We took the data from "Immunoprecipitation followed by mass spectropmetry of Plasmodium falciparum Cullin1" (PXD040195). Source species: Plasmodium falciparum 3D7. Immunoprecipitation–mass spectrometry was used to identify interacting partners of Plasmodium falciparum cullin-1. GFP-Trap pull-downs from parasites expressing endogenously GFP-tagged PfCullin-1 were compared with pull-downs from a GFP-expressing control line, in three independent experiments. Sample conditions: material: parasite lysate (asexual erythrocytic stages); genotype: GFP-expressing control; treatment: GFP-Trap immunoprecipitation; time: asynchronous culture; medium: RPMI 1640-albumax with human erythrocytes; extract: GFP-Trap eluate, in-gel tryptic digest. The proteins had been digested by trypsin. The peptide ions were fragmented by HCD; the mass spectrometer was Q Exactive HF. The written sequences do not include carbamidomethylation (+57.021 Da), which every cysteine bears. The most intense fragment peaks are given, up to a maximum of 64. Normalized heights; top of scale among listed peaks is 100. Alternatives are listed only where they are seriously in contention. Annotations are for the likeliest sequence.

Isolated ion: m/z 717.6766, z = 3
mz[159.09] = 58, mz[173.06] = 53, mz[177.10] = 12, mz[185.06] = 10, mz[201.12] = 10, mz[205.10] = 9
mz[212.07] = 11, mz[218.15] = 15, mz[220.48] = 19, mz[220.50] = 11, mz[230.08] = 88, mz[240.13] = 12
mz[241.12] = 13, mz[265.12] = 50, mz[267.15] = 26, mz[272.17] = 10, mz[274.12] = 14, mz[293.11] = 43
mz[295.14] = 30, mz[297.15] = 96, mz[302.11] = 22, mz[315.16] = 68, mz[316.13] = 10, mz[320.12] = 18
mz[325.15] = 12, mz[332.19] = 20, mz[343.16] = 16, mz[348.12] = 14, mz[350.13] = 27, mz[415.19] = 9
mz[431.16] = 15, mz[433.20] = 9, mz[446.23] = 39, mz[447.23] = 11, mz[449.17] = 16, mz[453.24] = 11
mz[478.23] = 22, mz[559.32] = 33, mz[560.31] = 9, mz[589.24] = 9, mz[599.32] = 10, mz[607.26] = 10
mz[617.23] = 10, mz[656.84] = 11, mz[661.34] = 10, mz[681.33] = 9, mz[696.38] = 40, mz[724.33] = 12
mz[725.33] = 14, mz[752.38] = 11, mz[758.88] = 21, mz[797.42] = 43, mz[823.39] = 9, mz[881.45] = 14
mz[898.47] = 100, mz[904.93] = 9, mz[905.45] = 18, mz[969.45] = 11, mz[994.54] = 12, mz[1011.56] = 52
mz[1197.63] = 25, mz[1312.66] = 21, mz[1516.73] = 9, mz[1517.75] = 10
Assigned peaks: y2 +AK at 218.15, y3 +N at 332.19, y4 +N at 446.23, y5 +L at 559.32, y6 +H at 696.38, y7 +T at 797.42, y8 +T at 898.47, y9 +L at 1011.56, y10 +W at 1197.63, y10(2+) at 599.32, y11 +D at 1312.66, y11(2+) at 656.84, y13 +GF at 1516.73, y13(2+) at 758.88, y14(2+) +E at 823.39, y15(2+) +Y at 904.93, b2 +GD at 173.06, b3 +G at 230.08, b4 +L at 343.16, y2-NH3 at 201.12, y3-NH3 at 315.16, y8-NH3 at 881.45, y9-NH3 at 994.54, b3-H2O at 212.07, b4-H2O at 325.15, internal GF at 205.10, internal YE-CO at 265.12, internal DW-CO at 274.12, internal YE at 293.11, internal DW at 302.11, internal GFD at 320.12, internal YEG at 350.13, internal EGFD at 449.17, internal LTTH at 453.24, Imm-W at 159.09
ID: GDGLYEGFDWLTTHLNNAK
Confidence: 0.99
Modifications: none
Theoretical neutral mass: 2150.0069 Da
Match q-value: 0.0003
Protein: ADP-ribosylation factor 1 (ARF1, Q7KQL3)
Protein positions: 163-181
Precursor neutral mass: 2150.008 Da
Order not shown by the fragments: G1-D2, G7-F8, A18-K19